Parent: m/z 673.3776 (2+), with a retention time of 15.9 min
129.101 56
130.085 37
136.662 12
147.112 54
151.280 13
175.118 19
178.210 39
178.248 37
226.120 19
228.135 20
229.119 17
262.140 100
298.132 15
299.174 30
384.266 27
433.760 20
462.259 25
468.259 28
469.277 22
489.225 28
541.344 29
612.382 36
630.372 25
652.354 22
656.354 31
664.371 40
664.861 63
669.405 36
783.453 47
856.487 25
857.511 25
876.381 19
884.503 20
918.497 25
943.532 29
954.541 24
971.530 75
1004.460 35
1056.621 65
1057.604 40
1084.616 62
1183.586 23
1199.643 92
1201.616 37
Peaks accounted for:
- y1, 147.112
- y2, 262.140
- y4, 462.259
- y9, 918.497
- b5, 541.344
- b6, 612.382
- b7, 669.405
- b8, 783.453
- b9, 884.503
- b10, 971.530
- b11, 1084.616
- b12, 1199.643
- y1-H2O, 129.101
- y1-NH3, 130.085
- a10, 943.532
- a11, 1056.621
- parent-H2O^2, 664.371
- parent-NH3^2, 664.861
- LD internal, 229.119
Possible sequences:
- RLGTIAGNTSLDK, 0.99
Molecular formula: C56H100N18O20
Explained intensity: 59%
Backbone bonds with an ion: 9 of 12
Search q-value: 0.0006
Measured neutral mass: 1344.741 Da
Cleavage: one end was not made by the enzyme

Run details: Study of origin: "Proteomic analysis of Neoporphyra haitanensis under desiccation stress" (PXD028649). The sample is from Pyropia haitanensis. Sample conditions: material: thalli; treatment: hydrated (control). Enzyme used for proteolysis: trypsin. MS/MS on Orbitrap Fusion Lumos, fragmentation by HCD.